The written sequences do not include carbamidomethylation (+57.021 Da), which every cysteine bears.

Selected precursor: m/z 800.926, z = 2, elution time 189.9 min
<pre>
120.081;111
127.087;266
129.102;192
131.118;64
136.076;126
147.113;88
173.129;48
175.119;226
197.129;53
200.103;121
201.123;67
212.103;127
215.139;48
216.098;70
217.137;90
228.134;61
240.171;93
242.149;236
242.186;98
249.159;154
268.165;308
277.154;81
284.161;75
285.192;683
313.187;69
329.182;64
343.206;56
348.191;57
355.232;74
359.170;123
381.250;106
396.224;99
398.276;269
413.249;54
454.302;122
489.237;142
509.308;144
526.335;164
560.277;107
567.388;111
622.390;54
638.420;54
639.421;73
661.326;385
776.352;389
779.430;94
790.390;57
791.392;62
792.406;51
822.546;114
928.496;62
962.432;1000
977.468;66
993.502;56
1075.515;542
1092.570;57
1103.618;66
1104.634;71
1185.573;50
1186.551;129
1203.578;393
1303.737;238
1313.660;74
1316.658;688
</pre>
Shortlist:
  (+43.01)-IKLQIWDTAGQER: medium
  (+43.01)-IKIQLWDTAGQER: very low
  (+43.01)-IKLQLWDTAGQER: very low
Precursor neutral mass: 1599.837 Da
Ions assigned (first sequence):
129.102	a1
175.119	y1
242.149	LQ internal
242.186	KL internal
268.165	b2-NH3
285.192	b2
355.232	LQI internal
381.250	b3-NH3
398.276	b3
413.249	b6++
489.237	y4
509.308	b4-NH3
526.335	b4
560.277	y5
622.390	b5-NH3
639.421	b5
661.326	y6
776.352	y7
792.406	precursor-NH3++
962.432	y8
1075.515	y9
1185.573	y10-H2O
1186.551	y10-NH3
1203.578	y10
1316.658	y11

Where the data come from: The sample originates from Homo sapiens. Enzymatic digestion was performed using trypsin. Ions fragmented via HCD.